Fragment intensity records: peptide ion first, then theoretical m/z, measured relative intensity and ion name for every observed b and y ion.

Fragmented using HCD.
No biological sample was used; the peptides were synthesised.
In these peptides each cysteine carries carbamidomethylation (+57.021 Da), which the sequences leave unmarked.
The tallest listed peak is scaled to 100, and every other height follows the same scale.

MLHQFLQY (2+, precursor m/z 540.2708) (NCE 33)
182.081 : 71 [y1]
245.132 : 3 [b2]
310.140 : 8 [y2]
329.163 : 6 [b5²⁺]
382.191 : 35 [b3]
385.705 : 4 [b6²⁺]
510.249 : 52 [b4]
657.318 : 100 [b5]
770.402 : 43 [b6]
835.410 : 2 [y6]
898.460 : 11 [b7]

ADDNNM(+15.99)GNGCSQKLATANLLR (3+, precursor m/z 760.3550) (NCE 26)
175.119 : 8 [y1]
187.071 : 9 [b2]
288.203 : 2 [y2]
302.098 : 11 [b3]
416.141 : 7 [b4]
500.319 : 10 [y9²⁺]
515.330 : 9 [y4]
530.184 : 10 [b5]
564.348 : 5 [y10²⁺]
586.367 : 12 [y5]
607.864 : 16 [y11²⁺]
677.220 : 11 [b6]
687.415 : 53 [y6]
687.880 : 8 [y12²⁺]
704.764 : 2 [b13²⁺]
716.390 : 42 [y13²⁺]
758.452 : 59 [y7]
773.412 : 18 [y14²⁺]
801.923 : 100 [y15²⁺]
871.536 : 32 [y8]
875.440 : 42 [y16²⁺]
932.462 : 31 [y17²⁺]
989.483 : 12 [y18²⁺]
999.631 : 3 [y9]
1046.997 : 10 [y19²⁺]

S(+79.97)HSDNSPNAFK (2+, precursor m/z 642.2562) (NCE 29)
147.113 : 39 [y1]
294.181 : 58 [y2]
305.065 : 45 [b2]
365.218 : 17 [y3]
392.097 : 6 [b3]
460.151 : 5 [b8²⁺]
479.261 : 4 [y4]
495.669 : 7 [b9²⁺]
507.124 : 5 [b4]
558.757 : 17 [y10²⁺]
621.166 : 6 [b5]
663.346 : 19 [y6]
708.198 : 10 [b6]
777.389 : 29 [y7]
919.294 : 10 [b8]
979.448 : 100 [y9]
990.331 : 16 [b9]
1137.400 : 8 [b10]

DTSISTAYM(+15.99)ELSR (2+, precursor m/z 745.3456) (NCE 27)
175.119 : 4 [y1]
217.082 : 9 [b2]
262.151 : 10 [y2]
304.114 : 20 [b3]
375.235 : 4 [y3]
417.198 : 8 [b4]
443.210 : 1 [y7²⁺]
493.734 : 2 [y8²⁺]
504.230 : 5 [b5]
504.278 : 4 [y4]
537.250 : 4 [y9²⁺]
593.792 : 3 [y10²⁺]
605.278 : 1 [b6]
637.308 : 2 [y11²⁺]
651.313 : 12 [y5]
676.315 : 2 [b7]
814.376 : 37 [y6]
885.413 : 30 [y7]
986.461 : 34 [y8]
1073.493 : 100 [y9]
1186.577 : 8 [y10]
1273.609 : 6 [y11]

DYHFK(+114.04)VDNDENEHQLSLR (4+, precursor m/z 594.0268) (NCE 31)
175.119 : 13 [y1]
279.098 : 3 [b2]
288.203 : 5 [y2]
375.235 : 26 [y3]
377.222 : 14 [y6²⁺]
403.185 : 11 [b5²⁺]
416.156 : 34 [b3]
441.743 : 6 [y7²⁺]
452.719 : 8 [b6²⁺]
488.319 : 32 [y4]
498.765 : 21 [y8²⁺]
510.233 : 12 [b7²⁺]
567.254 : 5 [b8²⁺]
604.294 : 7 [y14³⁺]
616.378 : 39 [y5]
620.799 : 53 [y10²⁺]
624.768 : 2 [b9²⁺]
653.317 : 15 [y15³⁺]
677.821 : 59 [y11²⁺]
699.003 : 23 [y16³⁺]
735.334 : 100 [y12²⁺]
753.437 : 22 [y6]
784.869 : 32 [y13²⁺]
805.363 : 17 [b5]
879.361 : 3 [b13²⁺]
882.479 : 6 [y7]
904.431 : 9 [b6]
905.938 : 3 [y14²⁺]
979.472 : 3 [y15²⁺]
996.522 : 5 [y8]
1019.458 : 5 [b7]

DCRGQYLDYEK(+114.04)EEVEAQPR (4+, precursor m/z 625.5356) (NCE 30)
175.119 : 7 [y1]
272.172 : 42 [y2]
309.127 : 5 [b5²⁺]
350.193 : 3 [y6²⁺]
390.658 : 11 [b6²⁺]
400.230 : 18 [y3]
432.166 : 3 [b3]
447.200 : 6 [b7²⁺]
471.267 : 56 [y4]
489.187 : 3 [b4]
504.714 : 4 [b8²⁺]
600.310 : 100 [y5]
617.246 : 43 [b5]
664.826 : 9 [y10²⁺]
699.378 : 29 [y6]
746.357 : 13 [y11²⁺]
780.309 : 61 [b6]
795.369 : 7 [y18³⁺]
803.871 : 17 [y12²⁺]
828.421 : 24 [y7]
836.357 : 4 [b12²⁺]
860.413 : 4 [y13²⁺]
893.393 : 21 [b7]
900.878 : 8 [b13²⁺]
957.464 : 26 [y8]
1008.420 : 25 [b8]
1171.484 : 5 [b9]
1199.601 : 6 [y9]
1300.526 : 7 [b10]

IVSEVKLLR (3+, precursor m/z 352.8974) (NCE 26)
175.119 : 4 [y1]
213.160 : 6 [b2]
265.195 : 2 [y4²⁺]
288.203 : 5 [y2]
314.729 : 14 [y5²⁺]
379.250 : 5 [y6²⁺]
401.287 : 18 [y3]
422.766 : 100 [y7²⁺]
472.300 : 78 [y8²⁺]
529.382 : 24 [y4]
628.450 : 20 [y5]
757.493 : 8 [y6]
844.525 : 8 [y7]

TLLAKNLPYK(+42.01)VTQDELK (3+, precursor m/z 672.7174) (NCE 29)
147.113 : 16 [y1]
215.139 : 95 [b2]
260.197 : 17 [y2]
328.223 : 15 [b3]
367.190 : 4 [y6²⁺]
389.239 : 10 [y3]
399.260 : 9 [b4]
416.724 : 1 [y7²⁺]
426.271 : 4 [b8²⁺]
501.777 : 8 [y8²⁺]
504.266 : 16 [y4]
527.355 : 1 [b5]
583.309 : 1 [y9²⁺]
592.856 : 8 [b10²⁺]
631.835 : 33 [y10²⁺]
632.325 : 46 [y5]
641.398 : 11 [b6]
642.390 : 3 [b11²⁺]
688.377 : 6 [y11²⁺]
733.373 : 100 [y6]
754.482 : 43 [b7]
809.446 : 20 [y13²⁺]
832.441 : 93 [y7]
844.965 : 34 [y14²⁺]
901.507 : 78 [y15²⁺]
958.049 : 2 [y16²⁺]
1002.547 : 32 [y8]
1014.598 : 11 [b9]
1165.610 : 17 [y9]
1184.704 : 5 [b10]
1262.663 : 53 [y10]
1283.772 : 1 [b11]
1375.747 : 8 [y11]
1489.790 : 9 [y12]

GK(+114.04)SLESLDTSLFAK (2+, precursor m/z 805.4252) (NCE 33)
147.113 : 20 [y1]
218.150 : 28 [y2]
300.167 : 45 [b2]
365.218 : 37 [y3]
387.199 : 30 [b3]
478.302 : 14 [y4]
500.283 : 12 [b4]
565.334 : 20 [y5]
629.325 : 14 [b5]
666.382 : 39 [y6]
716.357 : 3 [b6]
776.914 : 6 [y13²⁺]
781.409 : 34 [y7]
829.441 : 4 [b7]
894.493 : 19 [y8]
944.468 : 4 [b8]
981.525 : 77 [y9]
1110.568 : 70 [y10]
1223.652 : 42 [y11]
1245.632 : 4 [b11]
1310.684 : 100 [y12]

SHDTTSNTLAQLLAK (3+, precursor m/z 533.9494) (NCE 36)
147.113 : 19 [y1]
218.150 : 33 [y2]
225.098 : 48 [b2]
331.234 : 29 [y3]
340.125 : 24 [b3]
422.675 : 10 [b8²⁺]
441.173 : 19 [b4]
444.318 : 25 [y4]
514.736 : 1 [b10²⁺]
542.221 : 16 [b5]
572.377 : 19 [y5]
629.253 : 12 [b6]
643.414 : 100 [y6]
743.295 : 21 [b7]
756.498 : 26 [y7]
844.343 : 15 [b8]
857.545 : 5 [y8]
971.588 : 1 [y9]
1028.464 : 2 [b10]
1156.523 : 1 [b11]

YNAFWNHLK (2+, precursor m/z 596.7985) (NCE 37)
147.113 : 17 [y1]
260.197 : 16 [y2]
278.114 : 100 [b2]
349.151 : 31 [b3]
397.256 : 44 [y3]
422.727 : 5 [y6²⁺]
458.245 : 2 [y7²⁺]
511.299 : 31 [y4]
697.378 : 45 [y5]
844.446 : 29 [y6]
915.484 : 36 [y7]
1029.526 : 11 [y8]

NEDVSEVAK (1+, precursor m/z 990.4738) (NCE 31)
147.113 : 7 [y1]
218.150 : 9 [y2]
244.093 : 27 [b2]
317.218 : 47 [y3]
359.120 : 53 [b3]
446.261 : 31 [y4]
458.188 : 71 [b4]
533.293 : 100 [y5]
545.220 : 23 [b5]
632.361 : 85 [y6]
674.263 : 89 [b6]
747.388 : 44 [y7]
773.331 : 99 [b7]
844.368 : 43 [b8]
876.431 : 12 [y8]

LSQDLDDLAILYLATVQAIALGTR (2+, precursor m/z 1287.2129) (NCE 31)
175.119 : 12 [y1]
201.123 : 7 [b2]
276.167 : 4 [y2]
329.182 : 5 [b3]
333.188 : 23 [y3]
444.209 : 24 [b4]
446.272 : 16 [y4]
517.309 : 38 [y5]
557.293 : 10 [b5]
630.393 : 15 [y6]
672.320 : 9 [b6]
701.430 : 22 [y7]
787.347 : 22 [b7]
829.489 : 44 [y8]
900.431 : 12 [b8]
928.557 : 23 [y9]
971.468 : 34 [b9]
1029.605 : 57 [y10]
1084.552 : 17 [b10]
1100.642 : 83 [y11]
1197.636 : 6 [b11]
1213.726 : 70 [y12]
1360.699 : 5 [b12]
1376.790 : 100 [y13]
1489.874 : 97 [y14]
1602.958 : 52 [y15]
1673.995 : 39 [y16]
1787.079 : 7 [y17]
1902.106 : 6 [y18]